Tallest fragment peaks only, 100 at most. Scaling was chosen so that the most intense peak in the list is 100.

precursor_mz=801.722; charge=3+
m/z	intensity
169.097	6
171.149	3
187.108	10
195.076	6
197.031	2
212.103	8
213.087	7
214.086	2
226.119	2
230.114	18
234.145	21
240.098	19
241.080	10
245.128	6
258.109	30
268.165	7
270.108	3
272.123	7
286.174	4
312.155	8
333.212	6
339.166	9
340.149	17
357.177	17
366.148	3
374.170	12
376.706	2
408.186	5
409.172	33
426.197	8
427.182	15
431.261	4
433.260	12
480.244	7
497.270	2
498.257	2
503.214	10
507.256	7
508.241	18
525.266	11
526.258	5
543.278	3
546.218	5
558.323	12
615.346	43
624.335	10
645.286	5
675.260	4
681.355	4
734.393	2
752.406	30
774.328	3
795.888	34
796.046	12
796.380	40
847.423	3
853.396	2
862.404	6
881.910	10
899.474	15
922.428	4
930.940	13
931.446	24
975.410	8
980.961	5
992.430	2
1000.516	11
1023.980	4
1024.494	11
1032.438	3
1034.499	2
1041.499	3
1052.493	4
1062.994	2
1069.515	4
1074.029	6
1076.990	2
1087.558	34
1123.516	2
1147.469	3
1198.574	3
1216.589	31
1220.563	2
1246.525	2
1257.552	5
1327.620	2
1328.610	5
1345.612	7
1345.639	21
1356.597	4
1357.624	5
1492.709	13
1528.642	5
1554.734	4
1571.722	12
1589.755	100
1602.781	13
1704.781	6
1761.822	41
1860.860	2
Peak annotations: 169.097 = int. VS-18, 187.108 = int. VS, 213.087 = int. DP, 226.119 = int. PQ, 230.114 = a2, 234.145 = y2, 240.098 = b2-18, 241.080 = b2-17, 245.128 = int. PF, 258.109 = b2, 268.165 = int. VSV-18, 270.108 = int. GDP, 272.123 = int. VGD, 286.174 = int. VSV, 333.212 = y3, 339.166 = b3-18, 340.149 = b3-17, 357.177 = b3, 374.170 = int. PFE, 376.706 = y7^2, 426.197 = b4-18, 427.182 = b4-17, 503.214 = int. PFEE, 525.266 = b5-18, 526.258 = b5-17, 543.278 = b5, 558.323 = y5, 615.346 = y6, 624.335 = b6-18, 681.355 = b7-18, 734.393 = y7-18, 752.406 = y7, 796.046 = p-17^3, 796.380 = b8-18, 899.474 = y8, 922.428 = y17-17^2, 930.940 = y17^2, 931.446 = y17^2 isotope, 1000.516 = y9, 1023.980 = y19^2, 1041.499 = b10-17, 1076.990 = b20-17^2, 1087.558 = y10, 1198.574 = y11-18, 1216.589 = y11, 1327.620 = y12-18, 1328.610 = y12-17, 1345.639 = y12, 1492.709 = y13, 1589.755 = y14, 1704.781 = y15, 1761.822 = y16, 1860.860 = y17
Best hit: QEVSVVGDPFEESTFHGPQVSK
Estimated probability: 0.99
Mods: none
Chemical formula: C106H159N27O37
From protein: aldehyde dehydrogenase (NAD(+)) (SMACR_06449, A0A8S8ZH80)
Position in protein: 372-393
Organism: Sordaria macrospora
Neutral mass: 2402.144 Da

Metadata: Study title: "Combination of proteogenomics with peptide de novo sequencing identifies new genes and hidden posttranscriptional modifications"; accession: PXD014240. Derived from Sordaria macrospora. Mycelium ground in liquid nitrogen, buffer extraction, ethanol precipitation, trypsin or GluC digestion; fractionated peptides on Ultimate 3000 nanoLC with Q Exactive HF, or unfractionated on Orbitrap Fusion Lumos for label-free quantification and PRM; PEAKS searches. Conditions of this sample: strain: R19027 (wild type); genotype: wild type; genome: PRJNA391581; material: mycelium; time: 7 days; medium: BMM liquid medium; method: trypsin digestion, pH 8. The proteins were cleaved with trypsin.